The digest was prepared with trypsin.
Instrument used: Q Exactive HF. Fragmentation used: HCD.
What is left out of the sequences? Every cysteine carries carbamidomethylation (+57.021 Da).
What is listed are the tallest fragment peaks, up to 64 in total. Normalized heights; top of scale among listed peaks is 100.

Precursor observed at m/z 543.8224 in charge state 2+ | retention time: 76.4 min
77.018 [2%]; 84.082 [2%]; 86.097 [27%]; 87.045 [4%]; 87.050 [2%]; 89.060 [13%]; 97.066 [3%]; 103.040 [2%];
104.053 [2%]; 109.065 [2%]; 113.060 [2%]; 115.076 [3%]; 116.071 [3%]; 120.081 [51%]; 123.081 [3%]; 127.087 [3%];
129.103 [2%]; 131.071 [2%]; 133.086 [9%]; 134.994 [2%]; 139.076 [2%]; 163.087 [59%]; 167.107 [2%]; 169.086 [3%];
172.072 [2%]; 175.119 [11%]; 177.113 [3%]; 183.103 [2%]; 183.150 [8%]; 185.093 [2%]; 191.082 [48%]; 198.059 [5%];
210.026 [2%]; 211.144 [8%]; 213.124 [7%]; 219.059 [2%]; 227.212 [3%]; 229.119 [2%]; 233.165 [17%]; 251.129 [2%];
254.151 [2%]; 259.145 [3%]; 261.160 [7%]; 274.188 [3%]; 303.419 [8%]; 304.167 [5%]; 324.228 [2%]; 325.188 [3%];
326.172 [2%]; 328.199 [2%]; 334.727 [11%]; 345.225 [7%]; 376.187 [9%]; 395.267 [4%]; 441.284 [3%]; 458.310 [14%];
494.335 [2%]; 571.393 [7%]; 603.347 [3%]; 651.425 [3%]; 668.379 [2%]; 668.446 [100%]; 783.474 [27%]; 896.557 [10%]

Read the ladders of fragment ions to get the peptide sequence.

Since the precursor at m/z 543.8224 has charge 2+, its neutral mass is 1085.630 Da.

y series read C-terminus first; origin at water plus a proton (19.018):
y1 175.119: +156.101 = R
y2 274.188: +99.069 = V
y3 345.225: +71.037 = A
y4 458.310: +113.085 = L/I
y5 571.393: +113.083 = L/I
y6 668.446: +97.053 = P
y7 783.474: +115.028 = D
y8 896.557: +113.083 = L/I
What remains between the final y ion and the whole peptide (MH+)? 190.08 = F with the terminal +43.01

Stepping through the b ions from the N-terminus, beginning from a proton (1.007):
b1 191.082: +190.075 = F with the terminal +43.01
b2 304.167: +113.085 = L/I

Peptide matched to the spectrum: [+43.0058]-FLDPILAVR, computed mass 1085.623 Da. Telling L from I takes more than these masses.

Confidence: 0.90
Fragment matches:
m/z 175.119: y1+
m/z 274.188: y2+
m/z 345.225: y3+
m/z 458.310: y4+
m/z 571.393: y5+
m/z 668.446: y6+
m/z 334.727: y6++
m/z 783.474: y7+
m/z 896.557: y8+
m/z 191.082: b1+
m/z 304.167: b2+
m/z 328.199: y3-NH3+
m/z 441.284: y4-NH3+
m/z 651.425: y6-NH3+
m/z 163.087: a1+
m/z 183.150: internal-PI-CO
m/z 211.144: internal-PI
m/z 229.119: internal-LD
m/z 324.228: internal-PIL
m/z 326.172: internal-LDP
m/z 395.267: internal-PILA
m/z 494.335: internal-PILAV
m/z 86.097: immonium L/I
m/z 120.081: immonium F